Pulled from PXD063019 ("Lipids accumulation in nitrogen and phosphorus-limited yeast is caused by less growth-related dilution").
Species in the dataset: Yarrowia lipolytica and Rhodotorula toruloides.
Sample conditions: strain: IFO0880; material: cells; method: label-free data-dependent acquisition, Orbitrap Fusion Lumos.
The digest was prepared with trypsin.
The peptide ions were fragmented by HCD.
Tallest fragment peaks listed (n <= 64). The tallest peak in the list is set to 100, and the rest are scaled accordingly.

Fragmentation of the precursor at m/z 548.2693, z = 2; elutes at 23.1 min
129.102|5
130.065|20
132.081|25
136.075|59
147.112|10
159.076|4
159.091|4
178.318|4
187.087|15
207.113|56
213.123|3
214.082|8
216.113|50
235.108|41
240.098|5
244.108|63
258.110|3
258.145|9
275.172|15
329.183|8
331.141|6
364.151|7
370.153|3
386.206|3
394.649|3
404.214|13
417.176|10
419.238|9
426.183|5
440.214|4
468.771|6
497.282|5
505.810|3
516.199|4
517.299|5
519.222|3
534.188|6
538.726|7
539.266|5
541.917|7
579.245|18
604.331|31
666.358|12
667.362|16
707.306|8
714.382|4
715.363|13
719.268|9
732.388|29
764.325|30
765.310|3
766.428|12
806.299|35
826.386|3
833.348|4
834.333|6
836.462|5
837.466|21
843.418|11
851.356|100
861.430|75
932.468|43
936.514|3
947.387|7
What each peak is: 129.102 is y1-18 | 136.075 is Y immonium | 147.112 is y1 | 207.113 is a2 | 235.108 is b2 | 240.098 is int. EQ-18 | 258.110 is int. EQ | 258.145 is y3-17 | 275.172 is y3 | 329.183 is int. QSI | 364.151 is b3 | 386.206 is y4-18 | 404.214 is y4 | 517.299 is y5 | 539.266 is precursor-18^2+ | 579.245 is b5 | 604.331 is y6 | 714.382 is y7-18 | 715.363 is y7-17 | 732.388 is y7 | 843.418 is y8-18 | 861.430 is y8 | 932.468 is y9
Assignment: YAEQSIEGAK (high, 99%)
PTMs: none; Formula: C47H74N12O18; Calculated mass: 1094.5244 Da; Precursor error: -0.3 ppm; Share of listed intensity explained: 46%; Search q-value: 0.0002